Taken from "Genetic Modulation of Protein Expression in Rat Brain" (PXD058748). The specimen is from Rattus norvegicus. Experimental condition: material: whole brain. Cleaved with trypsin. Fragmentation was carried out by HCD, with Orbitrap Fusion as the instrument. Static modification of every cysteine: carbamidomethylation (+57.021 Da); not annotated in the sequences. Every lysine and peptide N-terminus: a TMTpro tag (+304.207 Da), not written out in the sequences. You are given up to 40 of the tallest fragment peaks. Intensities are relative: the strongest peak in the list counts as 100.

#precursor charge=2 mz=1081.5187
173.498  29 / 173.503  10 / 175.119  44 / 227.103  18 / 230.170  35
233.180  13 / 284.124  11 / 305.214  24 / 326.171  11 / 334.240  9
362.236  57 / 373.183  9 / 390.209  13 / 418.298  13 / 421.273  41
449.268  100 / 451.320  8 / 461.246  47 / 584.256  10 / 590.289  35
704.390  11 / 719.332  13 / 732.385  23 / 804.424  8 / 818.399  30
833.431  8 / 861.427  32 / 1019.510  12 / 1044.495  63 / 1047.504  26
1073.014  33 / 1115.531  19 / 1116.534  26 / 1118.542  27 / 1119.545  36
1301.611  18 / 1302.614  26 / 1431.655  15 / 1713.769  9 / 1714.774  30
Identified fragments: {"175.119": "y1", "390.209": "y3", "461.246": "y4", "590.289": "y5", "719.332": "y6", "818.399": "y7", "1044.495": "y9", "1115.531": "y10", "1301.611": "y11", "1713.769": "y15", "362.236": "b1", "449.268": "b2", "732.385": "b5", "861.427": "b6", "1047.504": "b7", "1118.542": "b8", "373.183": "y3-NH3", "334.240": "a1", "421.273": "a2", "704.390": "a5", "833.431": "a6", "1019.510": "a7", "1073.014": "precursor-NH3^2", "227.103": "int PE", "284.124": "int PGE", "326.171": "int PEV", "584.256": "int PEVEE", "305.214": "cleaved tag", "1116.534": "y10 iso1", "1119.545": "b8 iso1", "1302.614": "y11 iso1"}
Candidate sequences:
1) GSPGEEWAPEVEEASQR | 99%
Chemical formula: C86[13C]7H141N23[15N]2O34
Theoretical neutral mass: 2161.0248 Da
Bonds covered: 12 of 16
Neutral mass: 2161.023 Da
Order not shown by the fragments: P3-E5, P9-E10, S15-Q16